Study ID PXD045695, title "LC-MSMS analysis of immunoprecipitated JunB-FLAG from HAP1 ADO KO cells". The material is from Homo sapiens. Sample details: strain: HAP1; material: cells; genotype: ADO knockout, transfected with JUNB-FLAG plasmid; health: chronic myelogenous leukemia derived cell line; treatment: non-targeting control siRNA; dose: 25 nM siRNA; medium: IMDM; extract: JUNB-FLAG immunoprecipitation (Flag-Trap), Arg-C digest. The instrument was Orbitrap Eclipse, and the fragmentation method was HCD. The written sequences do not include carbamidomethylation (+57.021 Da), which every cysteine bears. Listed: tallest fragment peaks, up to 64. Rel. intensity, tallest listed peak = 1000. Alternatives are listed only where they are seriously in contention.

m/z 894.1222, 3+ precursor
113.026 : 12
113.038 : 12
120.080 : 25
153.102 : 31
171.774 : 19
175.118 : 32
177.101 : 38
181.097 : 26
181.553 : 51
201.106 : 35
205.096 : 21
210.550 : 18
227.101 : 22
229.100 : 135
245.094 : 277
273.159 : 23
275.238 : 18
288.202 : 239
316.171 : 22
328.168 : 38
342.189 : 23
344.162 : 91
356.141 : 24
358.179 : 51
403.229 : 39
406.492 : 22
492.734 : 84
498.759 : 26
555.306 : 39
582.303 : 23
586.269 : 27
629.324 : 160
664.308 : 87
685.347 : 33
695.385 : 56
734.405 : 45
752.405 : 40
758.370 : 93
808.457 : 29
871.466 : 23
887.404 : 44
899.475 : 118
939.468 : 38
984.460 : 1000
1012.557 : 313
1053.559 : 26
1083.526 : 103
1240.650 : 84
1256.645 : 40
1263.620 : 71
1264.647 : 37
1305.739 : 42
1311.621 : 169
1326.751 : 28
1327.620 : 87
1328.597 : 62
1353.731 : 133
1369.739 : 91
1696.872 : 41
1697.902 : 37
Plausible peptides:
- GFLPLSHFLPMLPM[+15.9949]VPEEPEDLR 90%
- GFLPLSHFLPM[+15.9949]LPMVPEEPEDLR 5%
The site of the modification is ambiguous.
Mods: oxidation on M14; Calculated mass: 2679.3441 Da; Mass error: +0.3 ppm; Cleavages seen: 15 of 22; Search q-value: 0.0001; Source protein: Fibroblast growth factor 19 (FGF19, O95750); Species: Homo sapiens; Precursor neutral mass: 2679.345 Da; Residues whose order the peaks leave open: G1-F2, L3-H7, P13-M14, P19-E20
Fragment annotation (top candidate): 984.46 is y8 | 1012.56 is b9 | 245.09 is internal PM[+15.9949] | 288.20 is y2 | 629.32 is y5 | 229.10 is internal PM | 1353.73 is b12 | 899.48 is b8 | 1083.53 is y9 | 758.37 is y6 | 344.16 is internal PM[+15.9949]V | 1327.62 is y11 | 664.31 is y11 2+ | 1240.65 is b11 | 492.73 is y8 2+ | 1263.62 is y11-CH4SO | 695.39 is internal PLSHFL | 358.18 is internal LPM[+15.9949] | 734.41 is b7-H2O | 887.40 is y7 | 1696.87 is b15 | 752.41 is b7 | 555.31 is b10 2+ | 403.23 is y3 | 177.10 is a2 | 201.11 is internal PM-CO | 175.12 is y1 | 586.27 is internal PMLPM[+15.9949] | 120.08 is immonium F | 356.14 is internal PEE | 582.30 is internal PLSHF | 227.10 is internal PE | 205.10 is b2